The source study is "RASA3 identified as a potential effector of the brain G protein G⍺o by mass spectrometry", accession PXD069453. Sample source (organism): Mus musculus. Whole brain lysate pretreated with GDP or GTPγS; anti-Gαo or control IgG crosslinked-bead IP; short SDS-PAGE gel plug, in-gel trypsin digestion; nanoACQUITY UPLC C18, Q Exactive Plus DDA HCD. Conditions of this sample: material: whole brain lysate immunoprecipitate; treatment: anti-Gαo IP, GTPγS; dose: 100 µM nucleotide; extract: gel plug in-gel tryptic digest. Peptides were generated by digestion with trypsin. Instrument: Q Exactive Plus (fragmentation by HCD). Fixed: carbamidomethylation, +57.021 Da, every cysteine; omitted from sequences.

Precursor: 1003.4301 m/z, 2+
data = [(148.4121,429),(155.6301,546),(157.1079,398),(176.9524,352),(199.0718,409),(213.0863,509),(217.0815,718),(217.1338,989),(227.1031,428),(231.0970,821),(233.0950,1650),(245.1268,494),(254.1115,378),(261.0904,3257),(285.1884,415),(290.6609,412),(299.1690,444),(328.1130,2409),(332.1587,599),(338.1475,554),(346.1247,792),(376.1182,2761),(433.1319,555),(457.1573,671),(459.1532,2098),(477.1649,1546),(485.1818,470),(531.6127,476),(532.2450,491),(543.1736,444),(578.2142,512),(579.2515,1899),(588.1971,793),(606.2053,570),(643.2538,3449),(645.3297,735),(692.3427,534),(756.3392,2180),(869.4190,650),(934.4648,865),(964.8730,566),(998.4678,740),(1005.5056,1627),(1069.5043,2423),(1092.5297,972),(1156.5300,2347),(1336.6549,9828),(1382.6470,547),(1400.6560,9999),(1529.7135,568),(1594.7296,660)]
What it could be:
1) MEDTEPFSAELLSAM[+15.9949]M[+31.9898]R [fairly high, 90%]
Mods: oxidation on M15 and dioxidation on M16 | Formula: C82H132N20O32S3 | Explained intensity: 89% | Cleavages seen: 12 of 16 | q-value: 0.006 | Neutral mass: 2004.846 Da | Stretches of unproven order: M1-E2, P6-F7, S13-A14, M16-R17
Peak assignments: y2 at 338.15, y3 at 485.18, y5 at 643.25, y6 at 756.34, y7 at 869.42, y8 at 998.47, y9 at 1069.50, y10 at 1156.53, y12 at 1400.66, y13 at 1529.71, b2 at 261.09, b3 at 376.12, b4 at 477.16, b5 at 606.21, y1-H2O at 157.11, y5-CH4SO at 579.25, y6-CH4SO at 692.34, y8-CH4SO at 934.46, y9-CH4SO at 1005.51, y10-CH4SO at 1092.53, y12-CH4SO at 1336.65, y12-H2O at 1382.65, b4-H2O at 459.15, b5-H2O at 588.20, a2 at 233.10, a5 at 578.21, int DT-H2O at 199.07, int TE-H2O at 213.09, int DT at 217.08, int PF-CO at 217.13, int EP at 227.10, int TE at 231.10, int PF at 245.13, int EDT-H2O at 328.11, int PFS at 332.16, int EDT at 346.12